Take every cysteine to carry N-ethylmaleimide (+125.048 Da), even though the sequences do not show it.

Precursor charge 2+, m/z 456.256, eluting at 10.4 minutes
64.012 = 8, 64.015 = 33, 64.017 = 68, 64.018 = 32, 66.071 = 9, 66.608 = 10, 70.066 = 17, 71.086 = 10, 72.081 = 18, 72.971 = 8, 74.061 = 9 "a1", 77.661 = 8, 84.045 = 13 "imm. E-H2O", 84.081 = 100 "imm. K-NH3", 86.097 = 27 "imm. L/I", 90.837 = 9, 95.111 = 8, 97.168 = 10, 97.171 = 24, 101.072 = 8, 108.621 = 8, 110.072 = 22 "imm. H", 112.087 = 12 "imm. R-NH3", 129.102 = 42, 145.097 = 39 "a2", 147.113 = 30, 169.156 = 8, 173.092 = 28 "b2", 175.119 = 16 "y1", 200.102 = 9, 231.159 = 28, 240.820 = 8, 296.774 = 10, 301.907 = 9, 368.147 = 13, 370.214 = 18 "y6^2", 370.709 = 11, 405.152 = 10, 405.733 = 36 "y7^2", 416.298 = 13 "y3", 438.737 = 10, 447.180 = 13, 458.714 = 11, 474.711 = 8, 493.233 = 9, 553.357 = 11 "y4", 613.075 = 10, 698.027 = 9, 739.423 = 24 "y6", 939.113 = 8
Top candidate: TAGEHLKR
Chance of being right: 0.98
Next best: n/a
Elemental formula: C38H66N14O12
Theoretical neutral mass: 910.4985 Da
Share of listed intensity explained: 40%
Bonds covered: 5 of 7
Source protein: Signal recognition particle subunit SRP68 (Srp68, Q9VSS2)
Residues the ladder does not order: G3-E4, L6-K7

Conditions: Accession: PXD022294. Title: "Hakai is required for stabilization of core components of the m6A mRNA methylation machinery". Derived from Drosophila melanogaster. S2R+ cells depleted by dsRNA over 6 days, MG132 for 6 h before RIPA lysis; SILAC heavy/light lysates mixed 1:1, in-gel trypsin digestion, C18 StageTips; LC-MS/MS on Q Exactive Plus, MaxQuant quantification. Experimental condition: strain: S2R+; material: cells; genotype: control knockdown (lacZ dsRNA). Digestion was done with trypsin. Instrument and fragmentation method: Q Exactive Plus, HCD.